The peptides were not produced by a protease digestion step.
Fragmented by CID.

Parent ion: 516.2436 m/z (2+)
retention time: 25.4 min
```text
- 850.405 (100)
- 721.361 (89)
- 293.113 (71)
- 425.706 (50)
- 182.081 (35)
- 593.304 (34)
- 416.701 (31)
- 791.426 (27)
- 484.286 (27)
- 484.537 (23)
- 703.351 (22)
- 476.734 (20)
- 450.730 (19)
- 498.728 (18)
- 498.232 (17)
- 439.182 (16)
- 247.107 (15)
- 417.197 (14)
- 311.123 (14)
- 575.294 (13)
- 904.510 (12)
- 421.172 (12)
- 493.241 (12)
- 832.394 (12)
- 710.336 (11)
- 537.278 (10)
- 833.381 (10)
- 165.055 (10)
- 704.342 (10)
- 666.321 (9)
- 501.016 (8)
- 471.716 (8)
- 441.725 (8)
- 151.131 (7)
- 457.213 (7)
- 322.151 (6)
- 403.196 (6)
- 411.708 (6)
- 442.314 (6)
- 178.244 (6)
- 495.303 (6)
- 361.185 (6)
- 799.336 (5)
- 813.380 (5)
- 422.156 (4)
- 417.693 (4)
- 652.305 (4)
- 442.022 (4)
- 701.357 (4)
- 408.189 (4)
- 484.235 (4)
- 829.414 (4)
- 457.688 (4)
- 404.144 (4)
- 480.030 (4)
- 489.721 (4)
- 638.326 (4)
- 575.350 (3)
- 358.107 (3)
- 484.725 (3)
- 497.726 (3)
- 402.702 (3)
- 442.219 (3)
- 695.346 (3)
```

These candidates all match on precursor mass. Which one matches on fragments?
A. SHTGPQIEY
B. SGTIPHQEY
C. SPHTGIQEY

The answer is C.

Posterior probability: 99%
Peak identities: 182.081 (y1), 311.123 (y2), 439.182 (y3), 710.336 (y6), 322.151 (b3), 593.304 (b6), 721.361 (b7), 361.185 (b7 2+), 850.405 (b8), 425.706 (b8 2+), 293.113 (y2-H2O), 421.172 (y3-H2O), 422.156 (y3-NH3), 575.294 (b6-H2O), 703.351 (b7-H2O), 704.342 (b7-NH3), 832.394 (b8-H2O), 833.381 (b8-NH3), 416.701 (b8-H2O 2+), 417.197 (b8-NH3 2+)